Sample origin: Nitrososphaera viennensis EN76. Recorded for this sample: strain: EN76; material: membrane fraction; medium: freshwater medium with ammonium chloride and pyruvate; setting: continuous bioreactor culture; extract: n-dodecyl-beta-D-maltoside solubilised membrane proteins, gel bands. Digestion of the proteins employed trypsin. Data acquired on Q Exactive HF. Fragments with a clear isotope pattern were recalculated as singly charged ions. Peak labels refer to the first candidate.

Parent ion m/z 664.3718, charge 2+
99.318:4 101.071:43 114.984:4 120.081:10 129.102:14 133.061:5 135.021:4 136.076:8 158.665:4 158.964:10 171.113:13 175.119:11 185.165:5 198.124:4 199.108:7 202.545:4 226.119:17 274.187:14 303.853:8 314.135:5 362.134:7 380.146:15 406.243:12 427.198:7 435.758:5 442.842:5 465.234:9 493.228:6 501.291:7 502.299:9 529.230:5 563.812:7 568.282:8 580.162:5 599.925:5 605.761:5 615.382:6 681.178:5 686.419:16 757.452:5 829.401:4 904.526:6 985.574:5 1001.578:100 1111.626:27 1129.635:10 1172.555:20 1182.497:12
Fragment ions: y_9 1001.578, immonium Q 101.071, y_10-H2O 1111.626, PQ internal 226.119, y_6 686.419, y_2 274.187, a_2 171.113, y_1 175.119, immonium F 120.081, y_10 1129.635, y_4 502.299, y_9++ 501.291, b_2 199.108, y_5 615.382, y_8 904.526, y_7 757.452, PQ-CO internal 198.124
First choice: TPQPFAAIVEVR
Posterior probability: 0.99
Formula: C61H98N16O17; Calculated mass: 1326.7296 Da; Explained intensity: 58%; Backbone bonds with an ion: 9 of 11; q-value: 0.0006; Source protein: Uncharacterized protein (NVIE_016740, A0A060HS03); Organism: Nitrososphaera viennensis; Stretches of unproven order: T1-P2, V9-E10